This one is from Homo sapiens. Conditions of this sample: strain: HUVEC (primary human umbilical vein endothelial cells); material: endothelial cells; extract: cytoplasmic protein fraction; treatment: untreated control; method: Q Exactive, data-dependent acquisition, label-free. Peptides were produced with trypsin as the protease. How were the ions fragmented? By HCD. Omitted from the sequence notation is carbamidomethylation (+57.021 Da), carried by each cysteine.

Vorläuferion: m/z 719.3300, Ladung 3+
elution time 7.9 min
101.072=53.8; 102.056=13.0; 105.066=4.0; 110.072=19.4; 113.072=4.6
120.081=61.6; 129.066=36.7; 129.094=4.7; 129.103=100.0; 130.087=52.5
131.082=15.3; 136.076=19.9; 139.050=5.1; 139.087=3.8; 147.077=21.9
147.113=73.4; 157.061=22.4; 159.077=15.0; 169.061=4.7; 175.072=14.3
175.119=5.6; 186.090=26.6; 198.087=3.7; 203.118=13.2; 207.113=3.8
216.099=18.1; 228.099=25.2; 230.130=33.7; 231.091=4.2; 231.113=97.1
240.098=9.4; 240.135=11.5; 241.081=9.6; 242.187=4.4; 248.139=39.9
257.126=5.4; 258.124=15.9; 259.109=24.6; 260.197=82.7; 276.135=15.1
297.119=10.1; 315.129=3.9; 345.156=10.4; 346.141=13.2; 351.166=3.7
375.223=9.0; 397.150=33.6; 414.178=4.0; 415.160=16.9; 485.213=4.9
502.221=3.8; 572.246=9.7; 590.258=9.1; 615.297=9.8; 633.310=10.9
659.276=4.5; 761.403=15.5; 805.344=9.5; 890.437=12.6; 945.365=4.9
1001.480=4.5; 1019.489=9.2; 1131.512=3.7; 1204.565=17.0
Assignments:
147.113  y1
260.197  y2
375.223  y3
633.310  y5
761.403  y6
1019.489  y8
1204.565  y10
276.135  b2
129.103  y1-H2O
130.087  y1-NH3
242.187  y2-H2O
615.297  y5-H2O
1001.480  y8-H2O
258.124  b2-H2O
259.109  b2-NH3
345.156  b3-H2O
346.141  b3-NH3
590.258  b6-H2O
805.344  b8-H2O
101.072  a1
248.139  a2
131.082  int(SA-CO)
147.077  int(SS-CO)
157.061  int(SS-H2O)
159.077  int(SA)
175.072  int(SS)
198.087  int(SQ-H2O)
216.099  int(SQ)
257.126  int(QQ)
297.119  int(GQE-H2O)
315.129  int(GQE)
102.056  imm. E
120.081  imm. F
Candidate peptides:
1) QFSSASSQQGQEEKEEDLK isolated at M+1 - probable
Mods: none
Monoisotopic mass: 2153.9713 Da
Bonds covered: 8 of 18
Protein match: Translation initiation factor eIF2B subunit gamma (EIF2B3, Q9NR50)
Organism: Homo sapiens
Observed mass: 2154.968 Da (M+1 peak)